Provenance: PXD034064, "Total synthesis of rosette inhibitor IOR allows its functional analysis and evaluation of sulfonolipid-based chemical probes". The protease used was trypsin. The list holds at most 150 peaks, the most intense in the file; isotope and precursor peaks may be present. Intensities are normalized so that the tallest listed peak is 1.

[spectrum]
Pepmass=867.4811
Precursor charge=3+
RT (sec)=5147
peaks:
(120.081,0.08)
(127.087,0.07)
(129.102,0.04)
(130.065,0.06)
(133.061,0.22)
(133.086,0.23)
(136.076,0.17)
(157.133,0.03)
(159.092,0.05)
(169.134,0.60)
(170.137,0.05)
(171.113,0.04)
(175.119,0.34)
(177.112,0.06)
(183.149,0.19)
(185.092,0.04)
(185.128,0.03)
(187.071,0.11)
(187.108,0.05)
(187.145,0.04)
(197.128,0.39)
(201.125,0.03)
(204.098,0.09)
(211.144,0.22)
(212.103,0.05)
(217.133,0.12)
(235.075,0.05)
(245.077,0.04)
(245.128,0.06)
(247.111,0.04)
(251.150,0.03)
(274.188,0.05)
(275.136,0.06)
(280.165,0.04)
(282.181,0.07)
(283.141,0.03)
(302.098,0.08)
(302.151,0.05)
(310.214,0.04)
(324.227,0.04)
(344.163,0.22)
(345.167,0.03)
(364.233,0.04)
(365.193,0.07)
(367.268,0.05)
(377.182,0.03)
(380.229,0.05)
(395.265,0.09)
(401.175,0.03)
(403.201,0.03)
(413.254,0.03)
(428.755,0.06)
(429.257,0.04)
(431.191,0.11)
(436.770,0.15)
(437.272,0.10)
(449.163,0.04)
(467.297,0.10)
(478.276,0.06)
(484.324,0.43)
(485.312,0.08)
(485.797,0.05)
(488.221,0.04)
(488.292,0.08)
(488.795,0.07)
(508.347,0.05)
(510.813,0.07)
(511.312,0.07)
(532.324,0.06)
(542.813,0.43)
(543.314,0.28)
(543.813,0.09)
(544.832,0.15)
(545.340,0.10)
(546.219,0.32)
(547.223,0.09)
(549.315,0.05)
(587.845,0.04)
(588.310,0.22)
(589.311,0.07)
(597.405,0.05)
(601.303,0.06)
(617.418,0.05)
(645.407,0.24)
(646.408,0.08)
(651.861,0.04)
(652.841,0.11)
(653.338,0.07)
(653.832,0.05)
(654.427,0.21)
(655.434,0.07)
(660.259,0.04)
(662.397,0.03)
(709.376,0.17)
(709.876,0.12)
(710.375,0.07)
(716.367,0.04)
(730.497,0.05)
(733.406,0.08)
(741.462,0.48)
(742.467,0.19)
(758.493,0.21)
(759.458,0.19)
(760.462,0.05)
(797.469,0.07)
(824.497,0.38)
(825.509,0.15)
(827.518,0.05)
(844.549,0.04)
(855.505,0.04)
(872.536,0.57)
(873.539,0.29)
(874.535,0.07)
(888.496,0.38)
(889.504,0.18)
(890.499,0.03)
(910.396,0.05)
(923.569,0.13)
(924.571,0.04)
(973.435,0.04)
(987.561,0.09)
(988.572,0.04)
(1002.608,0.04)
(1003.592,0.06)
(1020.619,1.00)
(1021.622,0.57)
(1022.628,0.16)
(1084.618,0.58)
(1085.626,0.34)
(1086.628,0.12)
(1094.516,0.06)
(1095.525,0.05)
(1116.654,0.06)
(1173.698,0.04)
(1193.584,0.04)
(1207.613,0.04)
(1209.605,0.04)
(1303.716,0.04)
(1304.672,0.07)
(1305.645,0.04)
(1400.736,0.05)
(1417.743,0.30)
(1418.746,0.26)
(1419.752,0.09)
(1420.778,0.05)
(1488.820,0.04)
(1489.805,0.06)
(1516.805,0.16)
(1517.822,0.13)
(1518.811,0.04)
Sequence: LPLALHLNPFGEDVPVM[+15.9949]SGLPIVR, almost certain
Chemical formula: C120H194N30O32S; Theoretical neutral mass: 2599.4196 Da; Matched intensity: 75%; Residues the ladder does not order: L1-P2, P9-F10, G11-E12, P21-I22
Identified fragments: 120.081 Imm-F, 157.133 LA-CO internal, 169.134 VP-CO internal, 170.137 VP-CO internal isotope, 171.113 GL internal, 175.119 y1, 183.149 a2, 185.128 LA internal, 187.071 GE internal, 197.128 VP internal, 211.144 b2, 212.103 NP internal, 217.133 PF-CO internal, 235.075 M[+15.9949]S internal, 245.077 ED internal, 245.128 PF internal, 247.111 VM[+15.9949] internal, 251.150 LH internal, 274.188 y2, 282.181 PLA internal, 302.098 GED internal, 302.151 PFG internal, 310.214 PIV internal, 324.227 b3, 344.163 PVM[+15.9949] internal, 345.167 PVM[+15.9949] internal isotope, 364.233 LHL internal, 365.193 HLN internal, 367.268 a4, 395.265 b4, 431.191 PFGE internal, 436.770 b8++, 437.272 b8++ isotope, 449.163 FGED internal, 467.297 y4-NH3, 478.276 LHLN internal, 484.324 y4, 508.347 b5, 510.813 y10-CH4SO++, 511.312 y10-CH4SO++ isotope, 532.324 PLALH internal, 542.813 y10++, 543.314 y10++ isotope, 543.813 y10++ 2nd isotope, 546.219 PFGED internal, 547.223 PFGED internal isotope, 597.405 y5, 601.303 PVM[+15.9949]SGL internal, 645.407 b6, 646.408 b6 isotope, 651.861 b12++, 654.427 y6, 655.434 y6 isotope, 709.376 b13++, 709.876 b13++ isotope, 710.375 b13++ 2nd isotope, 730.497 a7, 741.462 y7, 742.467 y7 isotope, 758.493 b7, 824.497 y8-CH4SO, 855.505 b8-NH3, 872.536 b8, 873.539 b8 isotope, 874.535 b8 2nd isotope, 888.496 y8, 889.504 y8 isotope, 923.569 y9-CH4SO, 924.571 y9-CH4SO isotope, 987.561 y9, 988.572 y9 isotope, 1020.619 y10-CH4SO, 1021.622 y10-CH4SO isotope, 1022.628 y10-CH4SO 2nd isotope, 1084.618 y10, 1085.626 y10 isotope, 1086.628 y10 2nd isotope, 1116.654 b10, 1417.743 b13, 1418.746 b13 isotope, 1419.752 b13 2nd isotope, 1420.778 y14-CH4SO, 1488.820 a14, 1516.805 b14